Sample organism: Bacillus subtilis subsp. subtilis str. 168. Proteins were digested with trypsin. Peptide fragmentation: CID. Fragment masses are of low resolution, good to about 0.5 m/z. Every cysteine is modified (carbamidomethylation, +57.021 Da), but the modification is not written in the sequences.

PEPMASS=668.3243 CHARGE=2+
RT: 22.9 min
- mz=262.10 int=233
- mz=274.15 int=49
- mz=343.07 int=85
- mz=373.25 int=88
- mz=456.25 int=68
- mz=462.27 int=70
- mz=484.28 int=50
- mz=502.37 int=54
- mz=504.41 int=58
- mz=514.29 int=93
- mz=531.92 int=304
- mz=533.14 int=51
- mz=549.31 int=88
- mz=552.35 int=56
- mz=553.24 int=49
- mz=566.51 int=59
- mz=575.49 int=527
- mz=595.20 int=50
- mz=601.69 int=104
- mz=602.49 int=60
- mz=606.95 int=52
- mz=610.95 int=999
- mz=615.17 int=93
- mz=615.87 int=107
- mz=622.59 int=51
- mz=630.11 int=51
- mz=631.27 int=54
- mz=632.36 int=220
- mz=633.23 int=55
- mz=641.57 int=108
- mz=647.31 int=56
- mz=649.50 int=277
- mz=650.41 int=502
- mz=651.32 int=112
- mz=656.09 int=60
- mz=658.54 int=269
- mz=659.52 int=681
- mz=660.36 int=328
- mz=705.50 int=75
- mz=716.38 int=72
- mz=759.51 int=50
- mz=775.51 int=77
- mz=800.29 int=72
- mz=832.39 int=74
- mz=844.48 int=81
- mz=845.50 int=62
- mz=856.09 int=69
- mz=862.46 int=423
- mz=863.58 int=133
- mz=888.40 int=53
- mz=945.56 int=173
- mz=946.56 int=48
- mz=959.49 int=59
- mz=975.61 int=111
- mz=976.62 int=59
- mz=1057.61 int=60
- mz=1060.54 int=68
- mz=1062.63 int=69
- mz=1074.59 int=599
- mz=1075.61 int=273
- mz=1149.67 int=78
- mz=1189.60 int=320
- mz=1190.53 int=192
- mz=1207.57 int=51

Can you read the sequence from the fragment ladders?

The 2+ precursor at m/z 668.3243 corresponds to a neutral mass of 1334.634 Da.

y series, read from the C-terminus, beginning at water plus a proton (19.018):
y2 262.10: +243.08 = maybe D + K/Q, or E + N, or G + W, or R + S; order not shown
y4 504.41: +242.31 = maybe E + L/I, or K/Q + N; order not shown
y6 775.51: +271.10 = maybe D + R; order not shown
y7 862.46: +86.95 = S
y8 975.61: +113.15 = L/I
y9 1062.63: +87.02 = S
y10 1149.67: +87.04 = S
Subtracting the last y ion from MH+: 185.97 = maybe W, or A + D, or E + G, or S + V; order not shown

Here is the b series, read from the N-terminus and starting from a proton (1.007):
b? 274.15: +273.14 = maybe C(+57.02) + L/I, or S + W; order not shown
b? 832.39: +558.24 = a gap of unknown composition
b? 945.56: +113.17 = L/I
b? 1074.59: +129.03 = E
b? 1189.60: +115.01 = D
From the final b ion to the whole peptide (MH+ minus water): 128.03 = K/Q

These singly charged ions give only part of the sequence: [185.97 Da]SSLS[271.10 Da]LED(K/Q). L = Leu or Ile.

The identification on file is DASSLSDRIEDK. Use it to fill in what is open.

- DA: calculated 186.064, observed 185.97
- DR: calculated 271.128, observed 271.10
Peptide mass: 1334.631 Da (calculated).

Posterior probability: 0.99
Identified fragments: 262.10: y2 | 274.15: b3 | 343.07: b4-H2O | 373.25: y3-H2O | 456.25: b5-H2O | 504.41: y4 | 531.92: y9++ | 575.49: y10++ | 610.95: y11++ | 659.52: p-H2O++ | 775.51: y6 | 832.39: b8 | 844.48: y7-H2O | 862.46: y7 | 863.58: y7 M+1 | 945.56: b9 | 946.56: b9 M+1 | 975.61: y8 | 976.62: y8 M+1 | 1057.61: b10-NH3 | 1062.63: y9 | 1074.59: b10 | 1075.61: b10 M+1 | 1149.67: y10 | 1189.60: b11 | 1190.53: b11 M+1